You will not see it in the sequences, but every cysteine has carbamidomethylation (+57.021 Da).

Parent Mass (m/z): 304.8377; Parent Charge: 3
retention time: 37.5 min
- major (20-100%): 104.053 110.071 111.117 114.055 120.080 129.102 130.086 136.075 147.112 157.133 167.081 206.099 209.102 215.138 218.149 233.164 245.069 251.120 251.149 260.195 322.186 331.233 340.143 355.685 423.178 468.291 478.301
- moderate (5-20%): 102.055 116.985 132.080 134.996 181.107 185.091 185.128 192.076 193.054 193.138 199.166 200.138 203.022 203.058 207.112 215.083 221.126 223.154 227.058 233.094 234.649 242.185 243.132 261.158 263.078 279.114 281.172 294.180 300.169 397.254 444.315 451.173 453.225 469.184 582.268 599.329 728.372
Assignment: ALEMAHLK
Chance of being right: 99%
PTMs: none; Formula: C40H69N11O11S; Theoretical neutral mass: 911.4899 Da; Error: +1.5 ppm; Bonds covered: 6 of 7
Annotated peaks: 102.055 immonium E; 104.053 immonium M; 110.071 immonium H; 129.102 y1-H2O; 130.086 y1-NH3; 147.112 y1; 157.133 a2; 185.128 b2; 234.649 y4^2; 242.185 y2-H2O; 260.195 y2; 300.169 y5^2; 322.186 AHL internal; 340.143 MAH internal; 355.685 y6-H2O^2; 397.254 y3; 453.225 MAHL internal; 468.291 y4; 469.184 EMAH internal; 599.329 y5; 728.372 y6

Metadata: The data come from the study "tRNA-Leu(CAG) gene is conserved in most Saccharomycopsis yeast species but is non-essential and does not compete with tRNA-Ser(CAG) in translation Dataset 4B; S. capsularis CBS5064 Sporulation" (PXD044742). Origin (species): Saccharomycopsis capsularis. Sample conditions: strain: CBS 5064; material: cells; treatment: sporulation conditions; medium: YM agar; time: 24 days at 25 °C. The peptides result from digestion with trypsin. Acquisition details: instrument Q Exactive, fragmentation HCD.